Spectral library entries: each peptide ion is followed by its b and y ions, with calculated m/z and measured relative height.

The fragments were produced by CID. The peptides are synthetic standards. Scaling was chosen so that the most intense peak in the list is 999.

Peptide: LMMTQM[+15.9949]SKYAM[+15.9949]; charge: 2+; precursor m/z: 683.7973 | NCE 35
237.090 | 140 (y2)
245.132 | 160 (b2)
376.172 | 70 (b3)
400.154 | 190 (y3)
445.691 | 90 (y7++)
477.220 | 90 (b4)
484.224 | 30 (b8++)
496.215 | 120 (y8++)
528.249 | 150 (y4)
561.735 | 999 (y9++)
565.756 | 60 (b9++)
601.274 | 200 (b10++)
605.279 | 110 (b5)
615.281 | 360 (y5)
627.255 | 110 (y10++)
752.314 | 100 (b6)
762.316 | 410 (y6)
839.346 | 60 (b7)
890.375 | 230 (y7)
967.441 | 230 (b8)
991.422 | 460 (y8)
1122.463 | 310 (y9)
1130.504 | 300 (b9)
1201.541 | 659 (b10)

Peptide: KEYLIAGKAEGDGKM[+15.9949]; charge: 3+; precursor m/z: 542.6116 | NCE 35
166.053 | 70 (y1)
258.145 | 40 (b2)
294.148 | 20 (y2)
351.170 | 190 (y3)
362.153 | 40 (y7++)
388.221 | 20 (b7++)
421.208 | 40 (b3)
426.200 | 40 (y8++)
452.269 | 30 (b8++)
454.711 | 80 (y9++)
466.197 | 30 (y4)
487.787 | 120 (b9++)
490.229 | 140 (y10++)
523.218 | 250 (y5)
534.292 | 130 (b4)
546.771 | 40 (y11++)
552.308 | 50 (b10++)
580.819 | 20 (b11++)
603.313 | 150 (y12++)
638.333 | 340 (b12++)
647.376 | 190 (b5)
652.261 | 140 (y6)
666.843 | 50 (b13++)
684.845 | 619 (y13++)
718.413 | 130 (b6)
723.298 | 280 (y7)
730.891 | 669 (b14++)
749.366 | 999 (y14++)
775.435 | 70 (b7)
851.393 | 10 (y8)
903.530 | 70 (b8)
908.414 | 50 (y9)
979.451 | 40 (y10)
1092.535 | 10 (y11)
1332.679 | 10 (b13)

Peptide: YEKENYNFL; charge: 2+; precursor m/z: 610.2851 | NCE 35
279.170 | 230 (y2)
293.113 | 200 (b2)
393.213 | 80 (y3)
421.208 | 50 (b3)
471.204 | 40 (b7++)
528.753 | 60 (y8++)
544.738 | 999 (b8++)
550.251 | 70 (b4)
556.277 | 100 (y4)
664.294 | 120 (b5)
670.320 | 30 (y5)
799.362 | 40 (y6)
827.357 | 240 (b6)
927.457 | 430 (y7)
941.400 | 330 (b7)
1056.500 | 20 (y8)
1088.468 | 110 (b8)

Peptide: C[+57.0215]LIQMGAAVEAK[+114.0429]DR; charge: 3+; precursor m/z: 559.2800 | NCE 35
175.119 | 30 (y1)
274.122 | 130 (b2)
290.146 | 90 (y2)
302.164 | 40 (y4++)
366.685 | 60 (y5++)
416.220 | 190 (y6++)
451.738 | 100 (y7++)
487.257 | 50 (y8++)
515.265 | 130 (b4)
532.284 | 330 (y3)
581.288 | 140 (y10++)
603.321 | 390 (y4)
645.317 | 280 (y11++)
646.305 | 100 (b5)
693.847 | 50 (b12++)
701.859 | 999 (y12++)
732.363 | 609 (y5)
751.361 | 70 (b13++)
758.401 | 50 (y13++)
774.364 | 220 (b7)
831.432 | 140 (y6)
845.401 | 350 (b8)
902.469 | 50 (y7)
944.469 | 60 (b9)
973.506 | 10 (y8)
1030.528 | 20 (y9)
1073.512 | 20 (b10)
1161.568 | 20 (y10)

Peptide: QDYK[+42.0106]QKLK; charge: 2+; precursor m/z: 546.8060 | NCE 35
244.093 | 120 (b2)
258.679 | 20 (y4++)
260.197 | 150 (y2)
343.732 | 50 (y5++)
353.164 | 20 (b5++)
388.292 | 150 (y3)
407.156 | 120 (b3)
417.211 | 70 (b6++)
425.263 | 999 (y6++)
473.753 | 310 (b7++)
482.777 | 160 (y7++)
516.350 | 270 (y4)
577.262 | 70 (b4)
686.456 | 160 (y5)
705.320 | 70 (b5)
833.415 | 80 (b6)
849.519 | 500 (y6)
946.499 | 310 (b7)
964.546 | 150 (y7)

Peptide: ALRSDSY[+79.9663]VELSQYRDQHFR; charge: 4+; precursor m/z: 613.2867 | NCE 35
230.127 | 10 (y3++)
272.148 | 10 (b5++)
294.156 | 30 (y4++)
315.664 | 20 (b6++)
322.187 | 30 (y2)
341.230 | 30 (b3)
383.856 | 10 (y8+++)
412.867 | 40 (y9+++)
428.262 | 110 (b4)
429.720 | 50 (y6++)
437.179 | 150 (b7++)
450.562 | 150 (y10+++)
459.246 | 40 (y3)
486.713 | 110 (b8++)
493.576 | 60 (y11+++)
511.252 | 160 (y7++)
526.599 | 160 (y12+++)
543.289 | 70 (b5)
551.234 | 200 (b9++)
575.281 | 300 (y8++)
583.605 | 20 (b14+++)
587.305 | 140 (y4)
618.797 | 90 (y9++)
630.321 | 50 (b6)
636.619 | 40 (y14+++)
651.292 | 40 (b11++)
674.962 | 10 (y15+++)
675.339 | 999 (y10++)
702.332 | 30 (y5)
703.972 | 30 (y16+++)
710.320 | 20 (b17+++)
715.322 | 20 (b12++)
739.860 | 959 (y11++)
756.006 | 130 (y17+++)
789.395 | 290 (y12++)
793.701 | 20 (y18+++)
796.853 | 20 (b13++)
873.350 | 270 (b7)
874.904 | 130 (b14++)
910.909 | 20 (y13++)
932.417 | 100 (b15++)
954.425 | 20 (y14++)
972.419 | 130 (b8)
1101.461 | 150 (b9)

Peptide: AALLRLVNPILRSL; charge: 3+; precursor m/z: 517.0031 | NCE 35
219.134 | 10 (y2)
256.166 | 60 (b3)
319.721 | 30 (b6++)
349.732 | 799 (y6++)
369.250 | 220 (b4)
375.235 | 80 (y3)
406.753 | 440 (y7++)
426.277 | 320 (b8++)
456.287 | 70 (y8++)
474.803 | 340 (b9++)
488.319 | 719 (y4)
525.351 | 30 (b5)
531.345 | 140 (b10++)
587.887 | 40 (b11++)
590.880 | 220 (y10++)
601.403 | 80 (y5)
638.435 | 80 (b6)
647.422 | 450 (y11++)
665.938 | 30 (b12++)
698.456 | 500 (y6)
703.964 | 999 (y12++)
709.454 | 220 (b13++)
737.503 | 270 (b7)
739.482 | 70 (y13++)
812.499 | 200 (y7)
851.546 | 270 (b8)

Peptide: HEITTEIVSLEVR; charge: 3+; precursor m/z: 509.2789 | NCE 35
175.119 | 50 (y1)
241.124 | 10 (b4++)
258.661 | 20 (y4++)
267.109 | 10 (b2)
274.187 | 130 (y2)
291.648 | 10 (b5++)
302.177 | 80 (y5++)
351.711 | 190 (y6++)
356.169 | 40 (b6++)
380.193 | 10 (b3)
403.230 | 440 (y3)
408.253 | 110 (y7++)
412.711 | 470 (b7++)
462.245 | 999 (b8++)
472.774 | 40 (y8++)
481.241 | 190 (b4)
516.314 | 290 (y4)
523.298 | 10 (y9++)
562.303 | 140 (b10++)
573.822 | 10 (y10++)
582.288 | 30 (b5)
603.346 | 869 (y5)
626.825 | 200 (b11++)
676.359 | 110 (b12++)
694.885 | 10 (y12++)
702.414 | 240 (y6)
711.331 | 290 (b6)
815.499 | 20 (y7)
824.415 | 400 (b7)
923.483 | 60 (b8)
1010.515 | 10 (b9)

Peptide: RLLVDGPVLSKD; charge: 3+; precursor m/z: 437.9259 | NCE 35
134.045 | 272 (y1)
231.632 | 166 (y4++)
241.676 | 30 (b4++)
262.140 | 182 (y2)
270.192 | 30 (b2)
281.166 | 30 (y5++)
299.190 | 30 (b5++)
327.700 | 106 (b6++)
329.692 | 545 (y6++)
349.172 | 772 (y3)
358.203 | 318 (y7++)
376.227 | 197 (b7++)
383.277 | 106 (b3)
415.716 | 363 (y8++)
425.761 | 848 (b8++)
462.256 | 999 (y4)
465.251 | 30 (y9++)
482.345 | 757 (b4)
521.793 | 61 (y10++)
525.819 | 242 (b10++)
561.324 | 182 (y5)
578.335 | 106 (y11++)
589.866 | 863 (b11++)
597.372 | 121 (b5)
654.393 | 242 (b6)
658.377 | 61 (y6)
830.425 | 15 (y8)
850.515 | 76 (b8)
963.599 | 15 (b9)
1050.631 | 30 (b10)